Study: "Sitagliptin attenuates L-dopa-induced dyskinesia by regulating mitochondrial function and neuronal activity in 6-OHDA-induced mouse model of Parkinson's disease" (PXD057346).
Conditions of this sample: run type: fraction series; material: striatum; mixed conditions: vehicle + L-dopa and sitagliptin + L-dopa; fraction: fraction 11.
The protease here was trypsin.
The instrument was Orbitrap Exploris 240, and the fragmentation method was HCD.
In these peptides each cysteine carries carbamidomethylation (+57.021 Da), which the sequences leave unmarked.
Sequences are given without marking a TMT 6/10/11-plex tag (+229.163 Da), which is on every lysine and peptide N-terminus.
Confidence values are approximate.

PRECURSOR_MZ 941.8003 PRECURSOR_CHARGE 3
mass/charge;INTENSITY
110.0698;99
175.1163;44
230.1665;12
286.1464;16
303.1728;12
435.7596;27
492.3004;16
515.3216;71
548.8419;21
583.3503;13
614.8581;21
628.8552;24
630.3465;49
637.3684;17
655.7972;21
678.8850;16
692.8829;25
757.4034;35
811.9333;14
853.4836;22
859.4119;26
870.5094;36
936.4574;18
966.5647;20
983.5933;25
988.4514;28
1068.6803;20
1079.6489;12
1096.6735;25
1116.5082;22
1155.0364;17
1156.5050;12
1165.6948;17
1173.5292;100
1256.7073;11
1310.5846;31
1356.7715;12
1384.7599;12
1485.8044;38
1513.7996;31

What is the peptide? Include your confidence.
LREIELLCQEHGQENDDLVQR 99%

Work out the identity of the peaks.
{"y1": 175.1163, "y2": 303.1728, "y4": 515.3216, "y5": 630.3465, "y7": 859.4119, "y8": 988.4514, "y9": 1116.5082, "y10": 1173.5292, "y11": 1310.5846, "y11^2+": 655.7972, "b5": 870.5094, "b5^2+": 435.7596, "b6": 983.5933, "b6^2+": 492.3004, "b7": 1096.6735, "b7^2+": 548.8419, "b8": 1256.7073, "b8^2+": 628.8552, "b9": 1384.7599, "b9^2+": 692.8829, "b10": 1513.7996, "b10^2+": 757.4034, "b17^2+": 1155.0364, "y2-17": 286.1464, "y10-17": 1156.5050, "b5-17": 853.4836, "b6-17": 966.5647, "b7-17": 1079.6489, "a7": 1068.6803, "a9": 1356.7715, "a10": 1485.8044, "immonium H": 110.0698, "tag ion": 230.1665}

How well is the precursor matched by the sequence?
That is an error of -13.9 ppm, since the calculated m/z is 941.8134.

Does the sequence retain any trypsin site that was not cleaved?
1 missed: after R2.

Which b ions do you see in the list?
b5, b6, b7, b8, b9, b10 and b17.

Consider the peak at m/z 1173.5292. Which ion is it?
The peak at m/z 1173.5292 comes from y10, that is, the last 10 residues (GQENDDLVQR), charge 1+.